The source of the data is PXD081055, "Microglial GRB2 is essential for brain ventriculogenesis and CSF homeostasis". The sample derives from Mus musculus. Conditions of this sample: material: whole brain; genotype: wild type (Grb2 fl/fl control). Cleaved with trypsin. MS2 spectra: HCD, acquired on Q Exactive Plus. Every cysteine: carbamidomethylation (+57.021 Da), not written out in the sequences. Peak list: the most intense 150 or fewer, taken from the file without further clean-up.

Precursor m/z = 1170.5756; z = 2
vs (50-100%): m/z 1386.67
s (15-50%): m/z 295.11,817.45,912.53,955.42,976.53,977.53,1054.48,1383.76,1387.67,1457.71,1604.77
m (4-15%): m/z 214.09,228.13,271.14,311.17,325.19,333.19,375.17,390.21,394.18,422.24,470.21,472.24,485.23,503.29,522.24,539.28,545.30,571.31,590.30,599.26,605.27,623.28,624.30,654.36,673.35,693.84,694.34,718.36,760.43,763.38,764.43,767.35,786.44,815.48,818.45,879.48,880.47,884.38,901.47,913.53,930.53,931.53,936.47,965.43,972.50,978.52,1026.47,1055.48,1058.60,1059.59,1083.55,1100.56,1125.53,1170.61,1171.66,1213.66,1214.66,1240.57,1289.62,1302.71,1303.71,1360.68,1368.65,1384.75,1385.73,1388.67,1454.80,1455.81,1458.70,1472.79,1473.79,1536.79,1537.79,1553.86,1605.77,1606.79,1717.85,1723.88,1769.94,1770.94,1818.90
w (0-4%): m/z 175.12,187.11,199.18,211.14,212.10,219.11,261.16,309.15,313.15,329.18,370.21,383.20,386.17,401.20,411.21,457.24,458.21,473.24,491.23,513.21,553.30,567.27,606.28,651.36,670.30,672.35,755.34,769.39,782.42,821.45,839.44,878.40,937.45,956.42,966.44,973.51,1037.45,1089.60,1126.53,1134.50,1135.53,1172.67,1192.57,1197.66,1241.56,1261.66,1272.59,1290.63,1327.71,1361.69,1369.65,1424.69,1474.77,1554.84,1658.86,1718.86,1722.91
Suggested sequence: FM(ox)VQTIFAPPNISDMEAVWK
Probability correct: 99%
Calculated monoisotopic mass: 2339.1330 Da; Matched intensity: 38%; Protein's organism: Mus musculus; Precursor neutral mass: 2339.137 Da
Fragment assignments:
mz,ion
295.11,b2
309.15,int. PPN
311.17,int. VQT-H2O
325.19,int. PNI
329.18,int. VQT
333.19,y2
375.17,int. M(ox)VQ
394.18,b3
422.24,int. PPNI
503.29,y4
522.24,b4
605.27,b5-H2O
606.28,b5-H2O+i
623.28,b5
624.30,int. PPNISD
693.84,y12^2
694.34,y12^2+i
718.36,b6-H2O
763.38,y6
878.40,y7
936.47,b8-H2O
937.45,b8-NH3
965.43,y8
966.44,y8+i
1192.57,y10
1272.59,y11-NH3
1289.62,y11
1290.63,y11+i
1368.65,y12-H2O
1369.65,y12-H2O+i
1386.67,y12
1387.67,y12+i
1388.67,y12+2i
1457.71,y13
1458.70,y13+i
1604.77,y14
1605.77,y14+i
1717.85,y15
1718.86,y15+i
1818.90,y16